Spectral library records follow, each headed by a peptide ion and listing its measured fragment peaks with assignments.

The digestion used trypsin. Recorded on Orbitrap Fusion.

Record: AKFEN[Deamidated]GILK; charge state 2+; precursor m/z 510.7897
102.05	5	imm E
110.07	3	?
120.08	7	imm F
126.05	4	?
129.10	100	y1-18
130.09	7	y1-17
133.06	2	?
136.08	16	?
147.11	17	y1
152.06	2	?
154.05	7	?
155.12	4	?
157.13	3	?
159.08	3	?
171.08	10	?
173.13	5	?
173.45	5	?
175.12	16	?
183.11	5	b2-17
187.11	4	?
189.09	53	?
197.13	5	?
200.09	13	?
200.14	26	b2
201.12	7	?
207.11	3	?
215.14	13	?
217.08	74	?
228.08	5	?
229.12	7	?
233.16	5	?
242.19	3	y2-18
243.13	8	?
244.17	10	?
248.16	5	?
259.13	5	?
260.20	9	y2
261.16	3	?
265.12	3	?
277.12	2	?
288.20	55	?
304.17	4	?
305.16	4	?
330.17	6	?
347.21	5	b3
375.10	3	?
381.22	2	?
393.21	6	?
403.23	4	?
407.89	4	?
430.30	12	y4
433.21	2	?
445.19	2	?
454.75	2	?
466.76	4	y8-17^2+
474.27	9	?
475.27	16	y8^2+
476.26	2	b4
480.77	3	?
501.26	4	?
502.28	9	precursor-17^2+
516.23	3	?
533.31	2	?
545.33	20	y5
562.25	3	?
565.30	5	?
567.29	3	?
572.32	3	?
575.32	39	?
598.33	2	?
604.30	3	?
611.33	9	?
620.34	2	?
630.32	3	?
636.31	3	?
643.67	4	?
647.34	3	?
656.36	5	y6-18
672.33	8	?
674.37	15	y6
675.36	6	?
690.34	68	?
720.41	4	?
735.37	6	?
744.40	4	?
750.41	2	?
761.39	5	b7
776.37	6	?
777.37	13	?
785.42	5	?
792.43	10	?
803.43	62	y7-18
821.44	65	y7
847.46	5	?
865.47	2	?
874.46	3	b8
885.96	2	?
888.39	3	?
906.42	5	?
921.44	6	?
Match probability: 0.99

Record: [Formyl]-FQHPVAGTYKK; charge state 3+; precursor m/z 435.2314
120.08	22	imm F
129.07	3	?
129.10	41	y1-18
130.09	10	y1-17
136.08	15	imm Y
143.12	4	?
145.06	3	?
147.11	12	y1
148.08	15	a1
157.13	4	?
158.09	4	?
159.09	3	?
169.13	8	?
173.13	3	?
173.45	5	?
175.12	15	?
176.07	3	b1
183.11	11	?
183.15	8	?
187.14	5	?
193.10	5	?
197.13	3	?
199.18	3	?
201.12	24	?
211.14	3	?
218.15	3	?
221.10	5	?
223.11	11	?
226.12	3	?
229.12	24	?
233.16	4	?
235.12	4	?
249.10	9	?
266.15	5	?
267.11	5	?
270.16	3	y4^2+
275.21	6	y2
284.16	11	?
286.12	3	b2-18
289.67	3	y5-18^2+
291.16	4	?
292.17	5	?
296.16	8	?
298.67	5	y5^2+
304.13	4	b2
305.16	5	?
306.19	4	?
315.20	12	?
325.19	3	y6-18^2+
334.19	3	y6^2+
344.15	29	?
381.23	3	?
381.73	5	?
394.25	8	?
408.71	3	?
411.22	4	?
412.26	100	?
413.20	4	a3
417.22	5	?
429.23	5	?
432.25	7	y8^2+
438.27	7	y3
441.19	17	b3
454.17	5	?
471.75	3	?
485.23	3	?
491.78	6	y9-18^2+
500.78	8	y9^2+
515.26	4	?
525.34	33	?
537.30	3	?
538.24	6	b4
539.31	3	?
553.24	3	?
556.30	6	y10-17^2+
578.33	4	y5-18
588.31	3	?
594.80	8	?
596.34	18	y5
602.32	6	?
609.30	4	?
620.28	4	b5-17
630.29	13	?
637.31	16	b5
640.37	44	?
649.37	5	y6-18
658.35	8	?
667.38	16	y6
708.35	3	b6
719.36	3	?
737.38	4	?
743.37	3	?
755.39	87	?
765.37	3	b7
766.44	4	y7
770.31	4	?
816.41	8	?
844.42	4	?
845.49	3	y8-18
863.50	11	y8
Match probability: 0.85